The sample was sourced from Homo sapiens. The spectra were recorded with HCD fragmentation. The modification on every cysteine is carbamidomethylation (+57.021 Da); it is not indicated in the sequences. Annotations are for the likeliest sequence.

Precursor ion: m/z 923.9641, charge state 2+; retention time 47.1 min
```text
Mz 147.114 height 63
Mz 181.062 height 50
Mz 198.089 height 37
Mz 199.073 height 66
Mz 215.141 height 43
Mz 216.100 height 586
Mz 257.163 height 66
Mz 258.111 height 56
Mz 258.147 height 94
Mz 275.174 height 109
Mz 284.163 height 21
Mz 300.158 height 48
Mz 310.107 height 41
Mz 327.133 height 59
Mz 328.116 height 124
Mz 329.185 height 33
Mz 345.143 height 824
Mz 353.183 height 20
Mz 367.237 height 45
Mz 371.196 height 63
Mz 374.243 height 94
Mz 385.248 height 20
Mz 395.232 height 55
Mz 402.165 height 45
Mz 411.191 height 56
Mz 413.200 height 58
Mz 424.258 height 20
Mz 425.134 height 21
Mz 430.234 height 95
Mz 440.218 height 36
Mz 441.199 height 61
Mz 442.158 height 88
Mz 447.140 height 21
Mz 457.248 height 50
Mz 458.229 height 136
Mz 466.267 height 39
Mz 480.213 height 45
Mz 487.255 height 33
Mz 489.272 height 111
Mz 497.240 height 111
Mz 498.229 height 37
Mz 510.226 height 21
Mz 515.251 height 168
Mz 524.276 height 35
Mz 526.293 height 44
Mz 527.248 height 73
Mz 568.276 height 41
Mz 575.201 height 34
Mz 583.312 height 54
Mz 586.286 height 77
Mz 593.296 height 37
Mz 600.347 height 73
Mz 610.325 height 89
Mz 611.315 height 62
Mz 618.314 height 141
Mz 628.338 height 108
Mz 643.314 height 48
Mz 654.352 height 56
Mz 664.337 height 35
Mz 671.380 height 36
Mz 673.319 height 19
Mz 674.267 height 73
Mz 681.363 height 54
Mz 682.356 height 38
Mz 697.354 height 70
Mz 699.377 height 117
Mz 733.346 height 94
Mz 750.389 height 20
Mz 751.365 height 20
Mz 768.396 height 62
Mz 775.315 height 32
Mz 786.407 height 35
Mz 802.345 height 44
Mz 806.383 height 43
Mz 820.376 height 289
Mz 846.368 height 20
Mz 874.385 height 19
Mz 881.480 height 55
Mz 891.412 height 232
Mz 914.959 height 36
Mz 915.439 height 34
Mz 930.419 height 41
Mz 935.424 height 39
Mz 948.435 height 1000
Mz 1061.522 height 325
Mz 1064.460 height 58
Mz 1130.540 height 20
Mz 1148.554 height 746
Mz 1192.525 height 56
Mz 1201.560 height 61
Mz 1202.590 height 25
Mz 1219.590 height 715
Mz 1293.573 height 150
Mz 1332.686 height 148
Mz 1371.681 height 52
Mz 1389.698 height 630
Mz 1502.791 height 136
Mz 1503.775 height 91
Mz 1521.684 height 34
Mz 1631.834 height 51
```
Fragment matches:
| m/z | ion |
|---|---|
| 147.114 | y(1) |
| 275.174 | y(2) |
| 374.243 | y(3) |
| 489.272 | y(4) |
| 618.314 | y(5) |
| 733.346 | y(6) |
| 820.376 | y(7) |
| 891.412 | y(8) |
| 948.435 | y(9) |
| 1061.522 | y(10) |
| 1148.554 | y(11) |
| 1219.590 | y(12) |
| 1332.686 | y(13) |
| 1389.698 | y(14) |
| 1502.791 | y(15) |
| 1631.834 | y(16) |
| 216.100 | b(2) |
| 345.143 | b(3) |
| 458.229 | b(4) |
| 515.251 | b(5) |
| 628.338 | b(6) |
| 699.377 | b(7) |
| 786.407 | b(8) |
| 257.163 | y(2)-H2O |
| 258.147 | y(2)-NH3 |
| 874.385 | y(8)-NH3 |
| 930.419 | y(9)-H2O |
| 1130.540 | y(11)-H2O |
| 1371.681 | y(14)-H2O |
| 198.089 | b(2)-H2O |
| 199.073 | b(2)-NH3 |
| 327.133 | b(3)-H2O |
| 328.116 | b(3)-NH3 |
| 440.218 | b(4)-H2O |
| 441.199 | b(4)-NH3 |
| 497.240 | b(5)-H2O |
| 498.229 | b(5)-NH3 |
| 610.325 | b(6)-H2O |
| 611.315 | b(6)-NH3 |
| 681.363 | b(7)-H2O |
| 768.396 | b(8)-H2O |
| 881.480 | b(9)-H2O |
| 430.234 | a(4) |
| 487.255 | a(5) |
| 671.380 | a(7) |
| 914.959 | prec-H2O++ |
| 258.111 | int QE |
| 300.158 | int EIG |
| 329.185 | int GLAS |
| 353.183 | int QEI-H2O |
| 371.196 | int QEI |
| 385.248 | int LASL |
| 447.140 | int SDED |
Candidate: SQEIGLASLGASDEDVQK
Assignment confidence: 99%
Modified residues: none | Molecular formula: C76H127N21O32 | Error: +9.8 ppm | Intensity explained: 79% | Protein match: Tryptophan 5-hydroxylase 2 (TPH2, Q8IWU9) | Residues: 336-353 | Species: Homo sapiens